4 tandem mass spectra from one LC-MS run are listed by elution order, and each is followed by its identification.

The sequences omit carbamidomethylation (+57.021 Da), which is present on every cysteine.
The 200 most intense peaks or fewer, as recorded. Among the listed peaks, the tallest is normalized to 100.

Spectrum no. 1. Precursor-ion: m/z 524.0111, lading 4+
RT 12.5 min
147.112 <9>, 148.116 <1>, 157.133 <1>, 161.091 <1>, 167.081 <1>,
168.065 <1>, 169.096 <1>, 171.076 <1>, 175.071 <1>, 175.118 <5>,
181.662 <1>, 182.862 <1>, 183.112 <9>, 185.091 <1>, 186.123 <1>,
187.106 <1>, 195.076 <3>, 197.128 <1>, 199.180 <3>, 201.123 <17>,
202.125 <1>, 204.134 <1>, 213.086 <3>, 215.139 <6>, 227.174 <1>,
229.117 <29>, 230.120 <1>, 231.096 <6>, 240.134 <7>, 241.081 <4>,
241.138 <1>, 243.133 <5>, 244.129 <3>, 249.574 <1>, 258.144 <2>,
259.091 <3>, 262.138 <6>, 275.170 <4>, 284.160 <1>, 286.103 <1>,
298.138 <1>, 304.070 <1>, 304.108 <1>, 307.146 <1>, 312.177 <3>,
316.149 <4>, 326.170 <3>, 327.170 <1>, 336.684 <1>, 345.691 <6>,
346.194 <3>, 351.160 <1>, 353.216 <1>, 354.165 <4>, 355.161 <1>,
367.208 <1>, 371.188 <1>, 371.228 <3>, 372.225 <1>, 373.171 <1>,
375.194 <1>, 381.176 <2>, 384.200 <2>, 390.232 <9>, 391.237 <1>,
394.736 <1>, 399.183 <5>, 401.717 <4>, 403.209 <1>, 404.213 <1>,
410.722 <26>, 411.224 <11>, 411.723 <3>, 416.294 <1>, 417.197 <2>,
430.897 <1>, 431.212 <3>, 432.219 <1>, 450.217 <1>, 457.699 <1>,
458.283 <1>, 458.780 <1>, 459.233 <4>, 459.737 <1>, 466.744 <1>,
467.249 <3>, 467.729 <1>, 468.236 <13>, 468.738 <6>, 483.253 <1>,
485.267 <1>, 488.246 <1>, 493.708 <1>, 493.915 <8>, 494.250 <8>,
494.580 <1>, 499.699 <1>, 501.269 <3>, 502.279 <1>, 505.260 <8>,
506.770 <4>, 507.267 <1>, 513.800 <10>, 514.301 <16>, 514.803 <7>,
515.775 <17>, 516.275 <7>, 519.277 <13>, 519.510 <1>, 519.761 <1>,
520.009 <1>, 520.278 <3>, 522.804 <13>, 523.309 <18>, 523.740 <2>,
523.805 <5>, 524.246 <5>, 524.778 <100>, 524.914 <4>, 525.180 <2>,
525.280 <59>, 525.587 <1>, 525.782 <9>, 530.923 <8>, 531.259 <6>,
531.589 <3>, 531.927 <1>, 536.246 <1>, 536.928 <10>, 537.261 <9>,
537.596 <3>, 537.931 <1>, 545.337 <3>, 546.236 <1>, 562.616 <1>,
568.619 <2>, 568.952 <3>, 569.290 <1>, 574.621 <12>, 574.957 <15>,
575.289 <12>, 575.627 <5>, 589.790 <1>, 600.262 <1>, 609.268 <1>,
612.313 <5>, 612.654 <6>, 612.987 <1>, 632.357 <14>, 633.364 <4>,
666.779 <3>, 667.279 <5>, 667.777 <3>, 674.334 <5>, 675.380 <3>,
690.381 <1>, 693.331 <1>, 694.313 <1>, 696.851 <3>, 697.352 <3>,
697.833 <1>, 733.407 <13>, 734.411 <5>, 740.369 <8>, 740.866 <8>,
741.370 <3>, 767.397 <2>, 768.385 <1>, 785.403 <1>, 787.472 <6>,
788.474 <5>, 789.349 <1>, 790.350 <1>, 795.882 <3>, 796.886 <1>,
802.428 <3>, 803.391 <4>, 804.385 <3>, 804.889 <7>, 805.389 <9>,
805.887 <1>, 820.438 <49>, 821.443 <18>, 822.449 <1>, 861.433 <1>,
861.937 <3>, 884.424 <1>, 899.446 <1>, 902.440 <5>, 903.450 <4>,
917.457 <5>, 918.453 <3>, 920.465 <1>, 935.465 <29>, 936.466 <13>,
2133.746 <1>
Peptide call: EEILESSKDKEDGKTEAGK - 99%
Fragment annotation:
| m/z | ion |
|---|---|
| 147.112 | y1 |
| 148.116 | y1 M+1 |
| 186.123 | y2-H2O |
| 187.106 | y2-NH3 |
| 204.134 | y2 |
| 231.096 | a2 |
| 241.081 | b2-H2O |
| 244.129 | y5-H2O^2+ |
| 258.144 | y3-NH3 |
| 259.091 | b2 |
| 275.170 | y3 |
| 336.684 | y7-H2O^2+ |
| 345.691 | y7^2+ |
| 346.194 | y7^2+ M+1 |
| 354.165 | b3-H2O |
| 355.161 | internal DKE-H2O |
| 372.225 | internal KDK |
| 373.171 | internal DKE |
| 403.209 | y8^2+ |
| 450.217 | b8-NH3^2+ |
| 467.249 | b4-H2O |
| 467.729 | y9^2+ |
| 485.267 | b4 |
| 493.915 | y14^3+ |
| 494.250 | y14^3+ M+1 |
| 494.580 | y14^3+ M+2 |
| 501.269 | internal KDKE |
| 505.260 | y5 |
| 519.510 | parent-H2O^4+ |
| 519.761 | parent-NH3^4+ |
| 520.009 | parent-NH3^4+ M+1 |
| 536.928 | y15^3+ |
| 537.261 | y15^3+ M+1 |
| 537.596 | y15^3+ M+2 |
| 537.931 | y15^3+ M+3 |
| 574.621 | y16^3+ |
| 574.957 | y16^3+ M+1 |
| 575.289 | y16^3+ M+2 |
| 575.627 | y16^3+ M+3 |
| 612.313 | y17^3+ |
| 690.381 | y7 |
| 693.331 | b12-H2O^2+ |
| 696.851 | y13^2+ |
| 697.352 | y13^2+ M+1 |
| 740.369 | y14^2+ |
| 740.866 | y14^2+ M+1 |
| 741.370 | y14^2+ M+2 |
| 795.882 | y15-H2O^2+ |
| 804.889 | y15^2+ |
| 805.389 | y15^2+ M+1 |
| 805.887 | y15^2+ M+2 |
| 861.433 | y16^2+ |
| 899.446 | b8-NH3 |
Probably mixed in: LDSTLEKDK [z=2] - b2 229.117, y2 262.138, b3 316.149, y3 390.232, b4 417.197, y4 519.277, y5 632.357, y6 733.407, y7 820.438, b8 902.440, y8 935.465

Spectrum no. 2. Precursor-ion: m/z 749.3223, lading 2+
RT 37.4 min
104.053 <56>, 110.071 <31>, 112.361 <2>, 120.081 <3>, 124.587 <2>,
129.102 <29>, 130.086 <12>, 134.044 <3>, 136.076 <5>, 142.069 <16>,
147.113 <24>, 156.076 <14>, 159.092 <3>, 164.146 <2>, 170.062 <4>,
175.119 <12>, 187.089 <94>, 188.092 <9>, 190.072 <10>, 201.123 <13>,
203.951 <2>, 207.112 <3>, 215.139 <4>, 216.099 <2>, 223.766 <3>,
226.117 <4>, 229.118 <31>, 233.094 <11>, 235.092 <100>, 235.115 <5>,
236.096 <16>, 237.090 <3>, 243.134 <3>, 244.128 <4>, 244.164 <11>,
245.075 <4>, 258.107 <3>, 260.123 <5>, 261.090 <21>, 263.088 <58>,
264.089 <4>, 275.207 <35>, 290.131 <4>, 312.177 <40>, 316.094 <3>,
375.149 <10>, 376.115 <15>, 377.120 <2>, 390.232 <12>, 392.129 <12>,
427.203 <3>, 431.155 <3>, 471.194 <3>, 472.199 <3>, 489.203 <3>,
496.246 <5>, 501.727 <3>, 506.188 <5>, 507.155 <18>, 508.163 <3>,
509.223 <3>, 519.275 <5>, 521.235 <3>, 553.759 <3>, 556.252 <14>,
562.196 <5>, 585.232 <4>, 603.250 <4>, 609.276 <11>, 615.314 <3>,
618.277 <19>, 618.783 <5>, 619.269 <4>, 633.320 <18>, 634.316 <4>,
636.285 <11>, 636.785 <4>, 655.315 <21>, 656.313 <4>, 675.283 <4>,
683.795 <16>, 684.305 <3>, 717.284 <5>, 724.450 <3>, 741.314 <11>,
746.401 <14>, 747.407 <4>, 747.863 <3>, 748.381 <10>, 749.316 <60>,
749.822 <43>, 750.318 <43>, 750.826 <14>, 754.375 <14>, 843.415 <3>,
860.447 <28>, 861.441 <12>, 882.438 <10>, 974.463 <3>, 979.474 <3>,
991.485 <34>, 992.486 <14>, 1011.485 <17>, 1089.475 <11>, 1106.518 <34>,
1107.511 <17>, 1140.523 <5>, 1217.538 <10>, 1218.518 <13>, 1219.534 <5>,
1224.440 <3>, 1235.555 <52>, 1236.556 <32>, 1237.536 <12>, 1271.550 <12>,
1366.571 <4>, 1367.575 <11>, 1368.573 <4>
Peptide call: MMEDMNLNEDKK - 99%
Fragment annotation:
| m/z | ion |
|---|---|
| 104.053 | imm. M |
| 129.102 | y1-H2O |
| 130.086 | y1-NH3 |
| 147.113 | y1 |
| 233.094 | internal ME-CO |
| 235.092 | a2 |
| 236.096 | a2 M+1 |
| 244.128 | internal DK |
| 245.075 | b2-H2O |
| 261.090 | internal ME |
| 263.088 | b2 |
| 264.089 | b2 M+1 |
| 275.207 | y2 |
| 376.115 | internal MED |
| 377.120 | internal MED M+1 |
| 390.232 | y3 |
| 392.129 | b3 |
| 472.199 | internal LNED |
| 496.246 | y8^2+ |
| 507.155 | b4 |
| 508.163 | b4 M+1 |
| 519.275 | y4 |
| 553.759 | y9^2+ |
| 609.276 | y10-H2O^2+ |
| 615.314 | y5-H2O |
| 618.277 | y10^2+ |
| 618.783 | y10^2+ M+1 |
| 633.320 | y5 |
| 675.283 | y11-NH3^2+ |
| 683.795 | y11^2+ |
| 746.401 | y6 |
| 747.407 | y6 M+1 |
| 749.316 | parent^2+ |
| 749.822 | parent^2+ M+1 |
| 750.318 | parent^2+ M+2 |
| 750.826 | parent^2+ M+3 |
| 843.415 | y7-NH3 |
| 860.447 | y7 |
| 974.463 | y8-NH3 |
| 991.485 | y8 |
| 992.486 | y8 M+1 |
| 1089.475 | y9-NH3 |
| 1106.518 | y9 |
| 1217.538 | y10-H2O |
| 1218.518 | y10-NH3 |
| 1235.555 | y10 |
| 1236.556 | y10 M+1 |

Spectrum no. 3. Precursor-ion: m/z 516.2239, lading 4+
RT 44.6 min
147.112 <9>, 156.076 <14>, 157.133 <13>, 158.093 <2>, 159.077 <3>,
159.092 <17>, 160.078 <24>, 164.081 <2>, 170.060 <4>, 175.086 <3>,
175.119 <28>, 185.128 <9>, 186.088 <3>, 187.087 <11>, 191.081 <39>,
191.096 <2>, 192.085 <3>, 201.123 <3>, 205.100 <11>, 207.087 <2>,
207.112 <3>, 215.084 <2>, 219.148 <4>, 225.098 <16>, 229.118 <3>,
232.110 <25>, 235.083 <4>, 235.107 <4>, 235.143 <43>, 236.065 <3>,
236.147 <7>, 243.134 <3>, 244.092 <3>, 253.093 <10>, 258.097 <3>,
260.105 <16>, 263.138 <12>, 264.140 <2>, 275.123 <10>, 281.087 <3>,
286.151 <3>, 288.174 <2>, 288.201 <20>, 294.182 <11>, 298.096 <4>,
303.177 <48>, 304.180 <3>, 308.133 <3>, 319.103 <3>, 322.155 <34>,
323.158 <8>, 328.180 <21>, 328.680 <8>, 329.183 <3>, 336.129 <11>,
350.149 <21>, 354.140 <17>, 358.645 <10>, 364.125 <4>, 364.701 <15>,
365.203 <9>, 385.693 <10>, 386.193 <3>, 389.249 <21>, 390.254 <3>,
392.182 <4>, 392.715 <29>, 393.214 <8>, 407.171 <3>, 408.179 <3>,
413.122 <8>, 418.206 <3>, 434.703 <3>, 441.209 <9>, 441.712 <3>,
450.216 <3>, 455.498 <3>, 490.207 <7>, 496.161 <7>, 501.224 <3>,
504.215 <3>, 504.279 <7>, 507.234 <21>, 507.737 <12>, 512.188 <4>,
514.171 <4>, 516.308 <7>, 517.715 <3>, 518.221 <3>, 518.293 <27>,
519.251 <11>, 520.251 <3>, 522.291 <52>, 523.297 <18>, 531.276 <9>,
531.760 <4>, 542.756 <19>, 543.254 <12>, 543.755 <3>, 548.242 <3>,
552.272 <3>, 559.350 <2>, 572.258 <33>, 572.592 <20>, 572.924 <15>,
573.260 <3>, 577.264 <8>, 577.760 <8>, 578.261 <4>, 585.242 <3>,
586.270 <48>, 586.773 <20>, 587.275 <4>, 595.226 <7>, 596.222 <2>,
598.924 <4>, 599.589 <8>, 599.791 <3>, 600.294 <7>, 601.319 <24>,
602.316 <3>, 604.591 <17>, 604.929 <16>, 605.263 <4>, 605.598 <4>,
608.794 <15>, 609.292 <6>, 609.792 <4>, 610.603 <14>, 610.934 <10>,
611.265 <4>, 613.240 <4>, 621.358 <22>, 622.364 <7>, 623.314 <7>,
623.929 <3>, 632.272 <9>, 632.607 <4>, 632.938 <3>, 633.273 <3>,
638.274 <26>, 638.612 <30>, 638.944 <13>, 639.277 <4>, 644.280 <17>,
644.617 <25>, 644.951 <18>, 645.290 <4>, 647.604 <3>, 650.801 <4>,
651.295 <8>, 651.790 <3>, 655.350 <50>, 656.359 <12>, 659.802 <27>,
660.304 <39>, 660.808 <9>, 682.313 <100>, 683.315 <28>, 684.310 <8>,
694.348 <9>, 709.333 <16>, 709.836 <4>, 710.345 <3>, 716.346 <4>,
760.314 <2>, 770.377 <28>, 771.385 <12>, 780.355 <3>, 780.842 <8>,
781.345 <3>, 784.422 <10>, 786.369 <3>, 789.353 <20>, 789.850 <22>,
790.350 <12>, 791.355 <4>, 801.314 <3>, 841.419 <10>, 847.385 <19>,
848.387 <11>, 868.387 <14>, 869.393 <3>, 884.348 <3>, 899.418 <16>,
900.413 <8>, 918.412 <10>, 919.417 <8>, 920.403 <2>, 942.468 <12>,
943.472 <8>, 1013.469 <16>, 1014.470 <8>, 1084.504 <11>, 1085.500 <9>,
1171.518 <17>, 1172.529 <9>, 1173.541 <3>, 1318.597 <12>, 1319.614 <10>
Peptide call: MTN(deam)HCVFSANEDHETIR - 99%
Fragment annotation:
| m/z | ion |
|---|---|
| 158.093 | y1-NH3 |
| 175.119 | y1 |
| 205.100 | a2 |
| 215.084 | b2-H2O |
| 288.201 | y2 |
| 328.180 | y5^2+ |
| 328.680 | y5^2+ M+1 |
| 329.183 | y5^2+ M+2 |
| 336.129 | internal TN(deam)H-H2O |
| 354.140 | internal TN(deam)H |
| 364.125 | b6-NH3^2+ |
| 385.693 | y6^2+ |
| 386.193 | y6^2+ M+1 |
| 389.249 | y3 |
| 390.254 | y3 M+1 |
| 407.171 | internal CVF |
| 413.122 | internal N(deam)HC |
| 441.209 | y7-H2O^2+ |
| 441.712 | y7-H2O^2+ M+1 |
| 450.216 | y7^2+ |
| 507.234 | y8^2+ |
| 507.737 | y8^2+ M+1 |
| 512.188 | internal N(deam)HCV |
| 514.171 | internal TN(deam)HC |
| 518.293 | y4 |
| 542.756 | y9^2+ |
| 543.254 | y9^2+ M+1 |
| 543.755 | y9^2+ M+2 |
| 572.258 | y14^3+ |
| 572.592 | y14^3+ M+1 |
| 572.924 | y14^3+ M+2 |
| 573.260 | y14^3+ M+3 |
| 577.264 | y10-H2O^2+ |
| 577.760 | y10-H2O^2+ M+1 |
| 578.261 | y10-H2O^2+ M+2 |
| 586.270 | y10^2+ |
| 586.773 | y10^2+ M+1 |
| 587.275 | y10^2+ M+2 |
| 610.603 | y15^3+ |
| 610.934 | y15^3+ M+1 |
| 611.265 | y15^3+ M+2 |
| 644.280 | y16^3+ |
| 644.617 | y16^3+ M+1 |
| 644.951 | y16^3+ M+2 |
| 645.290 | y16^3+ M+3 |
| 650.801 | y11-H2O^2+ |
| 651.295 | y11-NH3^2+ |
| 655.350 | y5 |
| 656.359 | y5 M+1 |
| 659.802 | y11^2+ |
| 660.304 | y11^2+ M+1 |
| 660.808 | y11^2+ M+2 |
| 709.333 | y12^2+ |
| 709.836 | y12^2+ M+1 |
| 770.377 | y6 |
| 771.385 | y6 M+1 |
| 780.355 | y13-H2O^2+ |
| 780.842 | y13-NH3^2+ |
| 781.345 | y13-NH3^2+ M+1 |
| 789.353 | y13^2+ |
| 789.850 | y13^2+ M+1 |
| 790.350 | y13^2+ M+2 |
| 899.418 | y7 |
| 1013.469 | y8 |
| 1014.470 | y8 M+1 |
| 1084.504 | y9 |
| 1085.500 | y9 M+1 |
| 1171.518 | y10 |
| 1172.529 | y10 M+1 |
| 1173.541 | y10 M+2 |
| 1318.597 | y11 |

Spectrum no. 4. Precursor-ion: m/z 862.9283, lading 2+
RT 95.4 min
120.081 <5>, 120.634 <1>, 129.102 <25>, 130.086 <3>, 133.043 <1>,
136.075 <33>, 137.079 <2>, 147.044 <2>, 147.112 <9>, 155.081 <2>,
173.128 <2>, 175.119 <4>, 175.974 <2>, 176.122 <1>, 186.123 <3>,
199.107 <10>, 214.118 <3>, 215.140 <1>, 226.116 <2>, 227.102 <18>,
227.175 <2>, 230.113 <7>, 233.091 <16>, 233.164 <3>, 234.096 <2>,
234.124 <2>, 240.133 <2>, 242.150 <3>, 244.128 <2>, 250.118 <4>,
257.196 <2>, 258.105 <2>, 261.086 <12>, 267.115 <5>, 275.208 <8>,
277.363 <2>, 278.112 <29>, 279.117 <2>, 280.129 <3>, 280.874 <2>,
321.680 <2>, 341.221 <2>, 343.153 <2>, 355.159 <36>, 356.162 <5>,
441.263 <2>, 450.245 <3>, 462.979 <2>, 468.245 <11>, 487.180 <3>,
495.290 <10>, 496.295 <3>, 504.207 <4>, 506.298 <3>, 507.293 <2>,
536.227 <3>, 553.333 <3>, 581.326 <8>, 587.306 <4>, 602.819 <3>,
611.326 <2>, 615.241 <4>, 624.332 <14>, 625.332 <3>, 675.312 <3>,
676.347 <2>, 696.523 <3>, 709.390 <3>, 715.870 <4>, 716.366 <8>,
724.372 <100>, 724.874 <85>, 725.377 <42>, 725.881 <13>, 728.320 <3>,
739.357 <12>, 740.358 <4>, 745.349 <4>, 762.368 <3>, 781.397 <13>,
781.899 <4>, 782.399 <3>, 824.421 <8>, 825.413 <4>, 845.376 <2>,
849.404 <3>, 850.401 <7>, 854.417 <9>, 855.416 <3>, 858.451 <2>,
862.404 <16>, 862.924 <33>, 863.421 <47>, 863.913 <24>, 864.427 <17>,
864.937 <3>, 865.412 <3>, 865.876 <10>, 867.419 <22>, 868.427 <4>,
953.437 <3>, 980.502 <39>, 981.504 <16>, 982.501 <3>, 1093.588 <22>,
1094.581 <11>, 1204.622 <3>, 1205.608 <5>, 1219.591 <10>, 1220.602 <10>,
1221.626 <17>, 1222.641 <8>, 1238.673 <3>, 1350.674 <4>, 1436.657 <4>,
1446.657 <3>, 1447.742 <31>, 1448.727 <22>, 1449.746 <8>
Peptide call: YNPEQLLQDEGYKK - 99%
Fragment annotation:
| m/z | ion |
|---|---|
| 129.102 | y1-H2O |
| 130.086 | y1-NH3 |
| 136.075 | imm. Y |
| 137.079 | imm. Y M+1 |
| 147.112 | y1 |
| 199.107 | internal PE-CO |
| 227.102 | internal PE |
| 227.175 | internal LL |
| 242.150 | internal QL |
| 250.118 | a2 |
| 257.196 | y2-H2O |
| 261.086 | b2-NH3 |
| 275.208 | y2 |
| 278.112 | b2 |
| 279.117 | b2 M+1 |
| 355.159 | internal PEQ |
| 356.162 | internal PEQ M+1 |
| 468.245 | internal PEQL |
| 487.180 | b4-NH3 |
| 495.290 | y4 |
| 496.295 | y4 M+1 |
| 504.207 | b4 |
| 581.326 | internal PEQLL |
| 602.819 | y10-NH3^2+ |
| 611.326 | y10^2+ |
| 615.241 | b5-NH3 |
| 624.332 | y5 |
| 625.332 | y5 M+1 |
| 709.390 | internal PEQLLQ |
| 715.870 | y12-NH3^2+ |
| 724.372 | y12^2+ |
| 724.874 | y12^2+ M+1 |
| 725.377 | y12^2+ M+2 |
| 725.881 | y12^2+ M+3 |
| 728.320 | b6-NH3 |
| 739.357 | y6 |
| 740.358 | y6 M+1 |
| 745.349 | b6 |
| 781.397 | y13^2+ |
| 781.899 | y13^2+ M+1 |
| 782.399 | y13^2+ M+2 |
| 849.404 | y7-H2O |
| 850.401 | y7-NH3 |
| 854.417 | parent-NH3^2+ |
| 862.924 | parent^2+ |
| 863.421 | parent^2+ M+1 |
| 867.419 | y7 |
| 868.427 | y7 M+1 |
| 980.502 | y8 |
| 981.504 | y8 M+1 |
| 982.501 | y8 M+2 |
| 1093.588 | y9 |
| 1204.622 | y10-NH3 |
| 1350.674 | y11 |
| 1447.742 | y12 |

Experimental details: Origin (species): Homo sapiens. Method development for a DNA pull-down combined with on-bead digestion and dimethyl labeling or label-free LC-MS/MS quantification to identify transcription factors binding specific DNA motifs. Pull-down conditions (digestion, detergent, extract and DNA amounts) are optimised with an SP1 motif, then applied to GATA1, RUNX1 and SP1 motifs in K562 cells, primary foreskin fibroblasts and PBMCs, alongside deep nuclear proteomes of K562 and PBMCs. Sample conditions: strain: K562; treatment: none (nuclear proteome); extract: nuclear extract, FASP digest; method: label-free, SAX fractionation; fraction: SAX pH 6. Proteolytic enzyme: trypsin. Peptides were fragmented with HCD.